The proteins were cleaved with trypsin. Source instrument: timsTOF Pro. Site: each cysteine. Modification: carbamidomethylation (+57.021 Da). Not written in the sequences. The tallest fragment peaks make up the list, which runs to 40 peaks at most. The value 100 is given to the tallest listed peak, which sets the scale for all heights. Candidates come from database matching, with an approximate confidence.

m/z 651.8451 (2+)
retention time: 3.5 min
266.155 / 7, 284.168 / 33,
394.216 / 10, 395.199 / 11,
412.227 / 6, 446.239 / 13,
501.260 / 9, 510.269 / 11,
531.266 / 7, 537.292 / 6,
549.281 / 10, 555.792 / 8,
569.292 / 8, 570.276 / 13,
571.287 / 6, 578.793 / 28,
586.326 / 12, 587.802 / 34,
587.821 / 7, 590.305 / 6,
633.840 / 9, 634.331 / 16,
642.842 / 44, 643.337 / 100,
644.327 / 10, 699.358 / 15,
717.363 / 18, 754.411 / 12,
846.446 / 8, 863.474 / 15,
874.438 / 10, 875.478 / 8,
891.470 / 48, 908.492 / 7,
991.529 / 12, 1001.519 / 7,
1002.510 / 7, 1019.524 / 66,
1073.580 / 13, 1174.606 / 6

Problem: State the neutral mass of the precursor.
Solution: Take the m/z, subtract 1.00728, multiply what remains by 2, and you get 1301.676 Da.

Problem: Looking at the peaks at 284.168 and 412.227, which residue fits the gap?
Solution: Delta = 128.059; match: glutamine (Q) (residue mass 128.059).

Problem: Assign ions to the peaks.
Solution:
ion	m/z
y2 +HK	284.168
y3 +Q	412.227
y4 +H	549.281
y6 +PA	717.363
y9 +SLR	1073.580
y9++	537.292
y10++ +T	587.821
b5	586.326
b7 +PA	754.411
b8 +H	891.470
b8++	446.239
b9 +Q	1019.524
b9++	510.269
b10++ +H	578.793
y3-H2O	394.216
y3-NH3	395.199
b5-NH3	569.292
b8-NH3	874.438
b9-H2O	1001.519
b9-NH3	1002.510
b9-H2O++	501.260
b10-NH3++	570.276
a8	863.474
a9	991.529
precursor-H2O++	642.842
precursor-NH3++	643.337

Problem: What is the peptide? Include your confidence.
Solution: QTSLRPAHQHK, very strong